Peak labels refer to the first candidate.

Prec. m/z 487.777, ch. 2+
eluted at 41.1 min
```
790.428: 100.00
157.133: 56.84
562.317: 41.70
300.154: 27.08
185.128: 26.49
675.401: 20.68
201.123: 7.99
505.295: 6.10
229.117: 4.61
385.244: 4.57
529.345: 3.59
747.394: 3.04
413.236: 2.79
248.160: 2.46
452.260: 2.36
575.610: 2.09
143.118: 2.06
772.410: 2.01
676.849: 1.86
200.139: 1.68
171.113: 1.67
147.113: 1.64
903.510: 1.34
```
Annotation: 143.118 IG-CO internal, 147.113 y1, 157.133 a2, 171.113 IG internal, 185.128 b2, 201.123 SL internal, 229.117 ID internal, 248.160 y2, 300.154 b3, 385.244 a4, 413.236 b4, 452.260 y9^2, 505.295 y5, 562.317 y6, 675.401 y7, 772.410 y8-H2O, 790.428 y8, 903.510 y9
What it could be: {"AIDIGGSLTK": 0.99}
PTMs: none | Elemental formula: C42H75N11O15 | Matched intensity: 96% | Bond coverage: 7 of 9 | From protein: 4'-phosphopantetheine phosphatase (PANK4, Q9NVE7) | Species: Homo sapiens | Order taken from the database: G6-L8

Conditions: Sampled organism(s): Homo sapiens. Fragmentation mode: HCD.